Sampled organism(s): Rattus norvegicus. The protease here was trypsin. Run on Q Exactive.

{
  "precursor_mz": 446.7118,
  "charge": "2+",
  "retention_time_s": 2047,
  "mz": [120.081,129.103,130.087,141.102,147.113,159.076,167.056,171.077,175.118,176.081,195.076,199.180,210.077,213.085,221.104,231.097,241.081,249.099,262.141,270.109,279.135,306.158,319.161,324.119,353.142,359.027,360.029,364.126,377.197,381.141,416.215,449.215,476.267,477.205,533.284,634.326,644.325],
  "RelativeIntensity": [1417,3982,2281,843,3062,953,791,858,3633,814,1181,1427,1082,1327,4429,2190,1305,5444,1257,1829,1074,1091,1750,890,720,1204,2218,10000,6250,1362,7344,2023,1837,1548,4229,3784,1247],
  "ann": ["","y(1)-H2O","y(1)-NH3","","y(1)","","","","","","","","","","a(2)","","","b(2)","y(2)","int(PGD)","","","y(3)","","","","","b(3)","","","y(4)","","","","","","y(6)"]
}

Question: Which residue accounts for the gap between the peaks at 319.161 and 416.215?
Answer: Subtraction gives 97.054, which matches the residue mass of proline (P) (97.053).

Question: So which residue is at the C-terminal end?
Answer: That is lysine (K).

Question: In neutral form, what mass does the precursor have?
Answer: Neutral mass = 2 × (m/z − 1.00728) = 891.409 Da.

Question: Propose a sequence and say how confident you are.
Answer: (pyro)-QHDLPGDK
Conf.: secure

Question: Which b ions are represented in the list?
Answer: b2 and b3.

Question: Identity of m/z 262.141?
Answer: Ion: y(2). m/z: 262.141. Corresponds to the last 2 residues (DK), charge 1+.